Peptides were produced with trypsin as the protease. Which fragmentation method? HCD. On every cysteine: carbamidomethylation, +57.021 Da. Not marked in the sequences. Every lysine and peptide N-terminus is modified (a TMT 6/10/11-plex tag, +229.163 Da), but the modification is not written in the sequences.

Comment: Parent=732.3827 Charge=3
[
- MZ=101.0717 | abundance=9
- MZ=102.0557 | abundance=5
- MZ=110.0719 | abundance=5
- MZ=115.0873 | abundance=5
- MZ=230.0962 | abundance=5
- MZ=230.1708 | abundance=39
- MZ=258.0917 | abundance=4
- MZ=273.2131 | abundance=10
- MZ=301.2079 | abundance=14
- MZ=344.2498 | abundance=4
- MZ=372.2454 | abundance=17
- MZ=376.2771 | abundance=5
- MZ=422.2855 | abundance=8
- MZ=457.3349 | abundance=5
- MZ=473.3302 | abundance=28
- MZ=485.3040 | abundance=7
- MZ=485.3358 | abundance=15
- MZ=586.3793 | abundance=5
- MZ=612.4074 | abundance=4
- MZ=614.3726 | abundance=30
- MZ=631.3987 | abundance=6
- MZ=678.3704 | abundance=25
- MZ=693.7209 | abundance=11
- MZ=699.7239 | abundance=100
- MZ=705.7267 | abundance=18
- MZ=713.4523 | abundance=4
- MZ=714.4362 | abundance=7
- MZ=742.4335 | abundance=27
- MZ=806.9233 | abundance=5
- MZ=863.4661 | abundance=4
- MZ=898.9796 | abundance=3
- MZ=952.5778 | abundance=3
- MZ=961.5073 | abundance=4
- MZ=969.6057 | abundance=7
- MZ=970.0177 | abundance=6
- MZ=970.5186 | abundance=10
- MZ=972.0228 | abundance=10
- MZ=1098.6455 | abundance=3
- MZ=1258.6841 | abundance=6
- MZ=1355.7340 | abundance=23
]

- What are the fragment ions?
  * 101.0717 = Imm-Q
* 102.0557 = Imm-E
* 230.0962 = int PC-CO
* 230.1708 = whole tag
* 258.0917 = int PC
* 273.2131 = a1
* 301.2079 = b1
* 344.2498 = a2
* 372.2454 = b2
* 376.2771 = y1
* 422.2855 = y5^2
* 457.3349 = a3
* 473.3302 = y2
* 485.3040 = y7-H3PO4^2
* 586.3793 = a4
* 612.4074 = y3-NH3
* 614.3726 = b4
* 678.3704 = y10-H3PO4^2
* 699.7239 = p-H3PO4^3
* 713.4523 = y4-NH3
* 714.4362 = a5
* 742.4335 = b5
* 806.9233 = y12-H3PO4^2
* 863.4661 = y13-H3PO4^2
* 898.9796 = y14-H3PO4^2
* 969.6057 = y7-H3PO4
* 1098.6455 = y8-H3PO4
* 1258.6841 = y9-H3PO4
* 1355.7340 = y10-H3PO4

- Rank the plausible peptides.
  AALEQPCEGS(+79.97)LTRPK (98%)